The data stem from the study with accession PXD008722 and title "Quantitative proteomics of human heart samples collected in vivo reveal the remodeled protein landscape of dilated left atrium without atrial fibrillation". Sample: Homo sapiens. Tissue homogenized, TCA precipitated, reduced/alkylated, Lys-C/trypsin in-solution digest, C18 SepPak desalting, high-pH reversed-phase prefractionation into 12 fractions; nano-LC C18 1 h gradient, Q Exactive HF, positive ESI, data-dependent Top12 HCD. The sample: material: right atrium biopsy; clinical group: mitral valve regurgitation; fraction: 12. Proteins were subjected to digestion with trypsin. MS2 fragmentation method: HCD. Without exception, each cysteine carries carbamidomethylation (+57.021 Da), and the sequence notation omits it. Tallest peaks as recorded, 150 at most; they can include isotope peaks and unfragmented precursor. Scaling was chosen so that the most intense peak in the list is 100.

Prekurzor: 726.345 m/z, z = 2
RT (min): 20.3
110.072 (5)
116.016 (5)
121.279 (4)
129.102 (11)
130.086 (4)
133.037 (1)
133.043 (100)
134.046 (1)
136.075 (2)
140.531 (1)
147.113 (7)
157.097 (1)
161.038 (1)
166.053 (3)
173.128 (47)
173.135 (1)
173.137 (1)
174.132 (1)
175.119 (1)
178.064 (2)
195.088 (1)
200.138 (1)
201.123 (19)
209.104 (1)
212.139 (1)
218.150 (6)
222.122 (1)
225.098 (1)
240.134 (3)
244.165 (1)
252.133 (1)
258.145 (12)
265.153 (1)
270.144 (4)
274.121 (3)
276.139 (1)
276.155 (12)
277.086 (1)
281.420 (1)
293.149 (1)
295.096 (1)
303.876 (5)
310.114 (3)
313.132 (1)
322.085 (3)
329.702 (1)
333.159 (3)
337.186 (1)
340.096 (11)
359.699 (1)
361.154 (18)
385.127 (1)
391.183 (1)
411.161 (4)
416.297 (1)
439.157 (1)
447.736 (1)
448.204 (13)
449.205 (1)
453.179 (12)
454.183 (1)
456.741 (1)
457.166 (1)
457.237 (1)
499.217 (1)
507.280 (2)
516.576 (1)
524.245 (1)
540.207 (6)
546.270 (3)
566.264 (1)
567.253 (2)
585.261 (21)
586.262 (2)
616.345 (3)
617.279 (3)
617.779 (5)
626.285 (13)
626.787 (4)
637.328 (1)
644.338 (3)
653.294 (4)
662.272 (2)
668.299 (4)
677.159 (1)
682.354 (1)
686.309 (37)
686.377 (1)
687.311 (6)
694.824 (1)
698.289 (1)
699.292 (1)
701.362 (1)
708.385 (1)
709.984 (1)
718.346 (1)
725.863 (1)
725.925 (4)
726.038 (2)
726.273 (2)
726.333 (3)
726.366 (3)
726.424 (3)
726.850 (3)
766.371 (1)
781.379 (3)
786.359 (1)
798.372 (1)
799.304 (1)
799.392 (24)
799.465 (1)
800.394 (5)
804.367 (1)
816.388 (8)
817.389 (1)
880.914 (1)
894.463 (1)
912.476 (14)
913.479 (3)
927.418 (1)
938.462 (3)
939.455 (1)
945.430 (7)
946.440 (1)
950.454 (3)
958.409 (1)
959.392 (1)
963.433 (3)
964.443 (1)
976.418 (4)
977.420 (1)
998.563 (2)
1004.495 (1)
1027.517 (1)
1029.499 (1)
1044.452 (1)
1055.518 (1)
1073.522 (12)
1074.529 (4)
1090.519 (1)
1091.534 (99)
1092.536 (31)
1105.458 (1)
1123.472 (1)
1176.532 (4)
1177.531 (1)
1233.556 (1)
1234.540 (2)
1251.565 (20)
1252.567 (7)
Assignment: no peptide assigned
Measured neutral mass: 1450.675 Da